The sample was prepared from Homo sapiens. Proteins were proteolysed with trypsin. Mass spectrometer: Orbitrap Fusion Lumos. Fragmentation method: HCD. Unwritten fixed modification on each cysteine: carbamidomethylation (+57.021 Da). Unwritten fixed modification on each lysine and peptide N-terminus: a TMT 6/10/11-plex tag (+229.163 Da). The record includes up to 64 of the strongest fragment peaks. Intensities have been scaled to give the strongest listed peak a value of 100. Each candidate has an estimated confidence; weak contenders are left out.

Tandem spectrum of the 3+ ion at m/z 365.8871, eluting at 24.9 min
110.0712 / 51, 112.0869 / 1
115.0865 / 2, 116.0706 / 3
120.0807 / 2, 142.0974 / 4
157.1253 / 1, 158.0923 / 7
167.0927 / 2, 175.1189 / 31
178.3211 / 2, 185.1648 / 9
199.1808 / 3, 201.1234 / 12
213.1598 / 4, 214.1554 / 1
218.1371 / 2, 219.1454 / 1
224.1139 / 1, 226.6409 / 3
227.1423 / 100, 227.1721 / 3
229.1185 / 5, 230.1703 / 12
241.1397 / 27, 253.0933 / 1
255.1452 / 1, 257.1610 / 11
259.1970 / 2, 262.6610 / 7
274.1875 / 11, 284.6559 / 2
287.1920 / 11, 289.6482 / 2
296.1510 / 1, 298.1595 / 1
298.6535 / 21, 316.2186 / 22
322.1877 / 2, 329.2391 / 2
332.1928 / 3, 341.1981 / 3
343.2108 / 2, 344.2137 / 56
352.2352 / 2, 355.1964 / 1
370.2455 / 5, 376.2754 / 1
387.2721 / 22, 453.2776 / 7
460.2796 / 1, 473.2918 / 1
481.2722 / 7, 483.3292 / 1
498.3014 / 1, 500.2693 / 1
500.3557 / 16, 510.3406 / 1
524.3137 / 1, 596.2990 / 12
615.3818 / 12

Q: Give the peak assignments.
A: imm H 110.0712; imm R-NH3 112.0869; y(1)-NH3 158.0923; y(1) 175.1189; int. LV-CO 185.1648; int. DI-CO 201.1234; int. LV 213.1598; int. DI 229.1185; intact tag 230.1703; b(3)^2 241.1397; int. HD 253.0933; y(2)-NH3 257.1610; a(1) 259.1970; y(2) 274.1875; b(1) 287.1920; b(4)-H2O^2 289.6482; b(4)^2 298.6535; a(2) 316.2186; b(2) 344.2137; b(5)^2 355.1964; y(3)-NH3 370.2455; y(3) 387.2721; a(3) 453.2776; b(3) 481.2722; y(4)-NH3 483.3292; y(4) 500.3557; b(4) 596.2990; y(5) 615.3818

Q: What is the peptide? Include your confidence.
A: GGHDILVR
Confidence: 99%